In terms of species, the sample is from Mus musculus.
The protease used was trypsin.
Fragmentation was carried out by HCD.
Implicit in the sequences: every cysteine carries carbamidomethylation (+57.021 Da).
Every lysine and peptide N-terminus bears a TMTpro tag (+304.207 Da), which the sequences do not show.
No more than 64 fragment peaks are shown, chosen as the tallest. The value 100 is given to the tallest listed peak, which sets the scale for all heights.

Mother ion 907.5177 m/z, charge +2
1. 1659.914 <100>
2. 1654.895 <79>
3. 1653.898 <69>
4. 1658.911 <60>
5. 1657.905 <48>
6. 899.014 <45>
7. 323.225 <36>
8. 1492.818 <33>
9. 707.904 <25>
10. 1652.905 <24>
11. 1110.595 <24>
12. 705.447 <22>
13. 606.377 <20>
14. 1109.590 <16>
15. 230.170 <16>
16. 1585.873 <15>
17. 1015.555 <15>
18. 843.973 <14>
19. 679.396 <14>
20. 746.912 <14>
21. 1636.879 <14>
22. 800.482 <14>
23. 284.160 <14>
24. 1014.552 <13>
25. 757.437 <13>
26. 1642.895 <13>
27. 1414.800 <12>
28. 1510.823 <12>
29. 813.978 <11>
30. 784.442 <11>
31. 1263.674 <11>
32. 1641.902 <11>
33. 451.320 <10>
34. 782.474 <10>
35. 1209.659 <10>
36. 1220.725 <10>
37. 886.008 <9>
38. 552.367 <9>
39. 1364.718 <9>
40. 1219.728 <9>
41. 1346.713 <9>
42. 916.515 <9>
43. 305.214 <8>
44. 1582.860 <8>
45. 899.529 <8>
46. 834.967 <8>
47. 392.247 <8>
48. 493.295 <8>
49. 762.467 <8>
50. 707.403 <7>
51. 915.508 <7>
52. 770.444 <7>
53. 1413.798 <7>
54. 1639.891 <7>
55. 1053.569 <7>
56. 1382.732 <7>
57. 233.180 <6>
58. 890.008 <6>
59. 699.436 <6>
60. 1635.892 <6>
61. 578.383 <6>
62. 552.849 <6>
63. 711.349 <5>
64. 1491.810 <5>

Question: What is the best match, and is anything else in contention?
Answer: STLVGHDTFTK
Confidence: 99%

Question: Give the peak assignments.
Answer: b4 at 705.447 | b3 at 606.377 | y7 at 1109.590 | b7 isotope at 1015.555 | y4 at 800.482 | b7 at 1014.552 | y1 at 451.320 | y4-H2O at 782.474 | y2 at 552.367 | tag ion at 305.214 | b6 at 899.529 | b1 at 392.247 | b2 at 493.295 | b5 at 762.467 | y5 at 915.508 | y3 at 699.436 | a3 at 578.383

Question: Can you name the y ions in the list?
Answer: y1, y2, y3, y4, y5 and y7.

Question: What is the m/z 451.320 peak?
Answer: Peak m/z 451.320 -> y1: the last residue (K), charge 1+.

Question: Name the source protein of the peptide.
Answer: Streptavidin (P22629, Streptomyces avidinii), residues 146 to 156.